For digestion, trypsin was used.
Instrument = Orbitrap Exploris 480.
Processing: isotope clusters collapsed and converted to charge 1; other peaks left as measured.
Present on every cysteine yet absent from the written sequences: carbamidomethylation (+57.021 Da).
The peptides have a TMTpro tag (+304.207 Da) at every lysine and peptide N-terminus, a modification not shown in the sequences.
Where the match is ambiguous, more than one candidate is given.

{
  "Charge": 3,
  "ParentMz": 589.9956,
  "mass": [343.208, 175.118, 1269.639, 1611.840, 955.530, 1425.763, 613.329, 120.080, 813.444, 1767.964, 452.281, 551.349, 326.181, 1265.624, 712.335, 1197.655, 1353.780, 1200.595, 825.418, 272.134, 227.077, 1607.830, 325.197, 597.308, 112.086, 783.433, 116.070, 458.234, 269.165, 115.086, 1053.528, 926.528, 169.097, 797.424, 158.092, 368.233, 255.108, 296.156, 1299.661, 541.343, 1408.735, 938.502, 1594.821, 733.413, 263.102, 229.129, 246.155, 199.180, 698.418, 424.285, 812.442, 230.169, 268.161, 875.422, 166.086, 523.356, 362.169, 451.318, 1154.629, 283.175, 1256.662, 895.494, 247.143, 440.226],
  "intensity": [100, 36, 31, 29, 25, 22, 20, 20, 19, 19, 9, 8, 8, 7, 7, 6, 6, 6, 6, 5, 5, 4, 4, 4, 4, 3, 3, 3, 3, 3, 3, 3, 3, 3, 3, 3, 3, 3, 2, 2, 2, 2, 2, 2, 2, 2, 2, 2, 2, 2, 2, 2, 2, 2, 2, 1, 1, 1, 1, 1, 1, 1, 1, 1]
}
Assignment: FVFDLLDRDPAR
Confidence in the match: 99%
Also possible: none found
Intensity explained: 69%; Backbone bonds with an ion: 10 of 11; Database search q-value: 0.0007; Order not shown by the fragments: L6-D7
Ion assignments: 175.118 [y1] | 246.155 [y2] | 343.208 [y3] | 458.234 [y4] | 955.530 [y8] | 452.281 [b1] | 551.349 [b2] | 698.418 [b3] | 813.444 [b4] | 926.528 [b5] | 1154.629 [b7] | 1425.763 [b9] | 797.424 [b11(2+)] | 158.092 [y1-17] | 229.129 [y2-17] | 325.197 [y3-18] | 326.181 [y3-17] | 440.226 [y4-18] | 597.308 [y5-17] | 712.335 [y6-17] | 825.418 [y7-17] | 938.502 [y8-17] | 1053.528 [y9-17] | 1200.595 [y10-17] | 1299.661 [y11-17] | 1408.735 [b9-17] | 424.285 [a1] | 523.356 [a2] | 1767.964 [parent] | 169.097 [PA internal] | 247.143 [VF internal] | 263.102 [FD internal] | 272.134 [DR internal] | 362.169 [VFD internal] | 112.086 [R-17 immonium] | 120.080 [F immonium]